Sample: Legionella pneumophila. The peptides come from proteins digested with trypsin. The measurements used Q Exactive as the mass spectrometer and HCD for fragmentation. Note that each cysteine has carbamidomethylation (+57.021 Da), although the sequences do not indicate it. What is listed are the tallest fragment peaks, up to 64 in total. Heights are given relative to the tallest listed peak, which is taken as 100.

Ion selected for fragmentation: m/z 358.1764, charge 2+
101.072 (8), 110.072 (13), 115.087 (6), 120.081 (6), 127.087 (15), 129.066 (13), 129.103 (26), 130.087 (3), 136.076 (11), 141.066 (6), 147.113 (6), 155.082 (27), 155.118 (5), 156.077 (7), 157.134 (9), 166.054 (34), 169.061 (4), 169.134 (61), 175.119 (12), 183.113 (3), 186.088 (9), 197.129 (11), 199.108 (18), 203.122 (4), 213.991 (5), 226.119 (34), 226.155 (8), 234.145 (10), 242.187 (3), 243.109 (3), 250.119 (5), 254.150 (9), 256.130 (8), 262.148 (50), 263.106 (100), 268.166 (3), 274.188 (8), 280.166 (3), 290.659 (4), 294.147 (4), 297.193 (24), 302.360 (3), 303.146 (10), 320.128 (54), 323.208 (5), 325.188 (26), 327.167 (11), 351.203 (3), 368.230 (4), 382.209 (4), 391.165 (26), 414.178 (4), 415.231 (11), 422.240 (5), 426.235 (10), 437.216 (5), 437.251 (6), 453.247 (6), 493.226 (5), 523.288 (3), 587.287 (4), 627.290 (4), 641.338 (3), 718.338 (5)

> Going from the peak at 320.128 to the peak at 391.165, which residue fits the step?
A difference of 71.037 is observed; it matches alanine (A), residue mass 71.037.

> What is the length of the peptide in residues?
Length: 8 residues.

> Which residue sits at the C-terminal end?
It is methionine (M).

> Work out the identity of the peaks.
166.054 = y1, 263.106 = y2, 320.128 = y3, 391.165 = y4, 587.287 = y6, 129.066 = b2, 226.119 = b3, 325.188 = b4, 453.247 = b6, 199.108 = y2-CH4SO, 256.130 = y3-CH4SO, 327.167 = y4-CH4SO, 426.235 = y5-CH4SO, 523.288 = y6-CH4SO, 101.072 = a2, 297.193 = a4, 254.150 = GPV internal, 268.166 = PVA internal, 422.240 = PVAGP internal

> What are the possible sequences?
* AGPVAGPM(ox) (firm, 99%)

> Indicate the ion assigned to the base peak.
That's y2 at m/z 263.106, in other words the last 2 residues (PM), charge 1+.

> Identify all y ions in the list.
y1, y2, y3, y4 and y6.